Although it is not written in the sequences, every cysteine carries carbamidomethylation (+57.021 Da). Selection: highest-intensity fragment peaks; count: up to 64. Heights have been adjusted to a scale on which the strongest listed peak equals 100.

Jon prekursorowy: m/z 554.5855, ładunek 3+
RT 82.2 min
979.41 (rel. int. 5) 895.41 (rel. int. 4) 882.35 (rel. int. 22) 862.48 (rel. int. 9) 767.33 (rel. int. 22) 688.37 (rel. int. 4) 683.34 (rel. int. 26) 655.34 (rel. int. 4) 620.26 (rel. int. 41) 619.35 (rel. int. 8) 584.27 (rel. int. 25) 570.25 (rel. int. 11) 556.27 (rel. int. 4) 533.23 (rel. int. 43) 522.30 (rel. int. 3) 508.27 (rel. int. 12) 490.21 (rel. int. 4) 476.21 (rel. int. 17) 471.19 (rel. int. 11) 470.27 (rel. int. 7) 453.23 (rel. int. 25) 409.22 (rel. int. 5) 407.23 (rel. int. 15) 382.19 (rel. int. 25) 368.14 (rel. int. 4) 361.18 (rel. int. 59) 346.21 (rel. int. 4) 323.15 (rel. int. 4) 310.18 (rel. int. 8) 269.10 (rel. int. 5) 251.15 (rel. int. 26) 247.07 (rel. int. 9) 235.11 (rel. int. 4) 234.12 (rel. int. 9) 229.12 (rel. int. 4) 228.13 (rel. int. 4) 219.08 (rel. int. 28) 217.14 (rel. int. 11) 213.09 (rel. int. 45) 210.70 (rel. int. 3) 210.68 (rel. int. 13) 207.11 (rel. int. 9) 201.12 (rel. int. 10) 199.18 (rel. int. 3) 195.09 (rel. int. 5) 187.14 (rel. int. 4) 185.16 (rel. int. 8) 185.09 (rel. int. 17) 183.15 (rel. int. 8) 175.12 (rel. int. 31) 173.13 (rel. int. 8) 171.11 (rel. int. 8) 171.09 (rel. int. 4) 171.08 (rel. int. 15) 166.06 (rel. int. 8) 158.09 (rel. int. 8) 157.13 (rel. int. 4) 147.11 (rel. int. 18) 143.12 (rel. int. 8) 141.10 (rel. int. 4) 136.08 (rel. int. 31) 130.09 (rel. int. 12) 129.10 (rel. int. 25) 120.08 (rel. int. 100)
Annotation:
ion	m/z
y1 +R	175.12
y3 +GE	361.18
y4 +N(deam)	476.21
y5 +G	533.23
y6 +S	620.26
y7 +F	767.33
y8 +D	882.35
y9 +P	979.41
y9++	490.21
b2 +IH	251.15
b3 +M	382.19
b4 +A	453.23
b5 +M	584.27
b6 +V	683.34
b8 +PD	895.41
y1-NH3	158.09
a5	556.27
a6	655.34
internal-PD-CO	185.09
internal-FS-CO	207.11
internal-PD	213.09
internal-FS	235.11
internal-HM	269.10
internal-HMAM	471.19
immonium F	120.08
Hits:
1. IHMAMVPDFSGN(deam)GER (confidence 99%)
Modified residues: deamidation on N12; Precursor error: +0.5 ppm; Bond coverage: 12 of 14; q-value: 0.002; Residues the ladder does not order: I1-H2, G13-E14

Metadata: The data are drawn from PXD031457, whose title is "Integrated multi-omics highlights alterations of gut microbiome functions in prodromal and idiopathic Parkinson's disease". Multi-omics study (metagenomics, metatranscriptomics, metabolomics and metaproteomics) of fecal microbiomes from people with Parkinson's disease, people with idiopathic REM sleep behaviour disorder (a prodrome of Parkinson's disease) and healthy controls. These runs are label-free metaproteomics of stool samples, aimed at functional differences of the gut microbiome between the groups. Sample conditions: organism: human gut metagenome; material: feces. For digestion, trypsin was used. Measured on Q Exactive HF.